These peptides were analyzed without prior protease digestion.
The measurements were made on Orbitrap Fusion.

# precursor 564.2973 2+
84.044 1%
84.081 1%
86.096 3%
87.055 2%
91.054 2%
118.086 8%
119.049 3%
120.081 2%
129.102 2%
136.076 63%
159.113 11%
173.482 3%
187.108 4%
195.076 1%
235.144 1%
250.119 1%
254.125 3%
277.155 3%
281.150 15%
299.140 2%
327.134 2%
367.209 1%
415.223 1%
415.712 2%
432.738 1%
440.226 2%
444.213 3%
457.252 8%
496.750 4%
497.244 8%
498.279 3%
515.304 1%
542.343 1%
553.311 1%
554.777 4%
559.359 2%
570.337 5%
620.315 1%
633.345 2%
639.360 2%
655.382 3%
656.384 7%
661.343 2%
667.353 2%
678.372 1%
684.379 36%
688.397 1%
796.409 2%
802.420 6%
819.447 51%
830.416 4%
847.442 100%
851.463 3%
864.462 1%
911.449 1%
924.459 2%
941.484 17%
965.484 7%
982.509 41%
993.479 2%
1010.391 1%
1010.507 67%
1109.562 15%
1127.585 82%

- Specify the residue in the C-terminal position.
  That is valine (V).

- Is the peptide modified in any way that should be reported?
  None.

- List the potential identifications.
  SVNRLNYYV
Match confidence: confident, 99%
Close rivals: none in contention

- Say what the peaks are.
  86.096 imm. L/I, 87.055 imm. N, 118.086 y1, 136.076 imm. Y, 159.113 a2, 187.108 b2, 277.155 b5-17^2, 281.150 y2, 299.140 int. YY-28, 327.134 int. YY, 415.223 b7-18^2, 415.712 b7-17^2, 440.226 b4-17, 444.213 y3, 457.252 b4, 496.750 b8-18^2, 497.244 b8-17^2, 498.279 int. NRLN, 542.343 a5, 553.311 b5-17, 570.337 b5, 656.384 a6, 667.353 b6-17, 684.379 b6, 819.447 a7, 830.416 b7-17, 847.442 b7, 924.459 y7-17, 941.484 y7, 982.509 a8, 993.479 b8-17, 1010.507 b8, 1127.585 p

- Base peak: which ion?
  Assignment for m/z 847.442: b7, i.e. the first 7 residues (SVNRLNY), charge 1+.

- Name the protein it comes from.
  Coatomer subunit beta' (COPB2, P35606), residues 539 to 547.

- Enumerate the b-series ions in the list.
  b2, b4, b5, b6, b7 and b8.